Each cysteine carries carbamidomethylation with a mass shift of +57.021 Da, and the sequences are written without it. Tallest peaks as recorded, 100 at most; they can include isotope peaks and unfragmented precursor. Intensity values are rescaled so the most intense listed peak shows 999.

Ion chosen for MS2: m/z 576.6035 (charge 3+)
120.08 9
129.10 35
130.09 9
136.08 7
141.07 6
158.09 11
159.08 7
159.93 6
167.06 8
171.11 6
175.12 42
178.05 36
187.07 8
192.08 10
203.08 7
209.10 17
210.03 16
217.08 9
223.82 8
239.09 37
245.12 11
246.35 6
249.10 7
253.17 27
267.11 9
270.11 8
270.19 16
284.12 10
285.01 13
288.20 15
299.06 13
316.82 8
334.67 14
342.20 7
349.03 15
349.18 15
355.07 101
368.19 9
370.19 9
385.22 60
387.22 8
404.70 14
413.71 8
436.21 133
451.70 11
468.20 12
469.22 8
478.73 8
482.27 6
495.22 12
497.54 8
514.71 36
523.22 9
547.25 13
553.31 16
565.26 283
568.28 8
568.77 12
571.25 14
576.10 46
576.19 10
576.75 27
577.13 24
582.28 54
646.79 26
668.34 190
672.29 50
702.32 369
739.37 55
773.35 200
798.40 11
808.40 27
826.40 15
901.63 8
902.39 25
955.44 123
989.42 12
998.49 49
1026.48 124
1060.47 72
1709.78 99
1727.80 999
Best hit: LRDPADASEAHESSSR (0.99)
Modified residues: none
Chemical formula: C68H110N24O29
Theoretical neutral mass: 1726.7871 Da
Precursor mass error: +0.9 ppm
Bonds covered: 13 of 15
Source protein: Secretogranin-1 (CHGB, P05060)
Location: 86-101
Observed mass: 1726.789 Da
Residues whose order the peaks leave open: L1-R2
Fragment annotation:
141.07 → int AS-H2O
158.09 → y1-NH3+
159.08 → int AS
175.12 → y1+
187.07 → int AD
209.10 → int AH
217.08 → int SE
245.12 → y2-NH3+
249.10 → int HE-H2O
253.17 → b2-NH3+
267.11 → int HE
270.19 → b2+
284.12 → int DPA
334.67 → b6++
349.18 → y3+
368.19 → b3-NH3+
370.19 → b7++
385.22 → b3+
404.70 → b8-H2O++
413.71 → b8++
436.21 → y4+
451.70 → y8++
469.22 → b9-H2O++
482.27 → b4+
495.22 → y9++
547.25 → y5-H2O+
553.31 → b5+
565.26 → y5+
582.28 → b11++
646.79 → b12++
668.34 → b6+
672.29 → y13++
702.32 → y6+
739.37 → b7+
773.35 → y7+
808.40 → b8-H2O+
826.40 → b8+
902.39 → y8+
955.44 → b9+
989.42 → y9+
998.49 → a10+
1026.48 → b10+
1060.47 → y10+
1727.80 → prec+

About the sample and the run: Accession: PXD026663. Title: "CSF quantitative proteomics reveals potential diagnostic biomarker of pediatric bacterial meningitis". The sample was prepared from Homo sapiens. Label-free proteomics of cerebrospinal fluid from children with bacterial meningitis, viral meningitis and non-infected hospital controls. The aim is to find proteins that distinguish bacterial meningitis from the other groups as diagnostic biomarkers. enzyme=trypsin. The mass spectrometer was Q Exactive. Charge deconvolution was applied to those fragments whose charge was readable.